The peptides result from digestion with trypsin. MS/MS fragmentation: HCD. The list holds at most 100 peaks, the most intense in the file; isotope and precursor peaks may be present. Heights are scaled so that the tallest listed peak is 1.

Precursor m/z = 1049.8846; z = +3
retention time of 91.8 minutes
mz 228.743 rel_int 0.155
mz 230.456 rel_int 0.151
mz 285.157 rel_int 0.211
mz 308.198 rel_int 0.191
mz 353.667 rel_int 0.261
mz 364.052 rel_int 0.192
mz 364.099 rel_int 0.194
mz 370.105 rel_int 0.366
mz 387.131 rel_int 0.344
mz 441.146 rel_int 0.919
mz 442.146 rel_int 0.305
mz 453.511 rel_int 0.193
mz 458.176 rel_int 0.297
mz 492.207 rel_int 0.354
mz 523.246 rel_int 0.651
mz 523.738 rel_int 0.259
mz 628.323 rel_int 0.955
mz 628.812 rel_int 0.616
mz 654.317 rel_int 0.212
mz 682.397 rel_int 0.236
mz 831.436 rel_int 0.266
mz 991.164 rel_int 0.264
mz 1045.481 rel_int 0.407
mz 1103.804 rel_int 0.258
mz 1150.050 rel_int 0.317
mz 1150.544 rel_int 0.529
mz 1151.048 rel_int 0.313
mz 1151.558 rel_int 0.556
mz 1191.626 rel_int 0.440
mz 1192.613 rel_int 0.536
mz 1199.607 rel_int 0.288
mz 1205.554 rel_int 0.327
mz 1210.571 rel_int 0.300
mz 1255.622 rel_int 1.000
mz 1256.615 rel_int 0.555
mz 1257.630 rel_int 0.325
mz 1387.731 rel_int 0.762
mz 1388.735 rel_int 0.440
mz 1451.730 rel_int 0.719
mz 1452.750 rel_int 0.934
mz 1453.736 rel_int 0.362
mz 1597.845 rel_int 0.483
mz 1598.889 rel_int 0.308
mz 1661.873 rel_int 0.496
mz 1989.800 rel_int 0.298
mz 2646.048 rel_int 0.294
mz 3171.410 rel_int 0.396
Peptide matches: {"FTNEVDVGQIGINVPIPVPLPM(ox)FSFTGSR": "60%", "something else": "40%"}
Peak assignments: 285.16: internal-VGQ, 308.20: internal-PIP, 492.21: b4, 523.25: y9^2+, 654.32: y6, 831.44: y15^2+, 1045.48: y9, 1255.62: y11, 1256.62: y11 M+1, 1387.73: y13-CH4SO, 1388.74: y13-CH4SO M+1, 1451.73: y13, 1661.87: y15